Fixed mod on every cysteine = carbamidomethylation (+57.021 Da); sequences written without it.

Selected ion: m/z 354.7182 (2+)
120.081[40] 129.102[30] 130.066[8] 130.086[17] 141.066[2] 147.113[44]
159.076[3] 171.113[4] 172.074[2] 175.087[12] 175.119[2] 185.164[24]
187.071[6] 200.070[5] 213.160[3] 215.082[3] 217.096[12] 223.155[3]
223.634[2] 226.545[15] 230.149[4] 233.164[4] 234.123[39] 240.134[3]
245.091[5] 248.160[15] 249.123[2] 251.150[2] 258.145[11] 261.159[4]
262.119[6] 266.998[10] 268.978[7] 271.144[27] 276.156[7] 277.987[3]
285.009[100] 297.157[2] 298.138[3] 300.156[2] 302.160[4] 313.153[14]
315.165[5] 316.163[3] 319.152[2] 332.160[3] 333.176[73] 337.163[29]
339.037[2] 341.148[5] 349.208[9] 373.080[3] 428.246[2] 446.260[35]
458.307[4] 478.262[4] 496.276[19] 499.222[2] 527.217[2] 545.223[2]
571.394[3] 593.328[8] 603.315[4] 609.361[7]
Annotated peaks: nothing assigned
Ranked matches: unidentified
Precursor neutral mass: 707.422 Da

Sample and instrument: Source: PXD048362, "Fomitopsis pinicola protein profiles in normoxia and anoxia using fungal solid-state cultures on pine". This sample is of Fomitopsis pinicola origin. Digestion of the proteins employed trypsin. Which instrument? Orbitrap Exploris 480.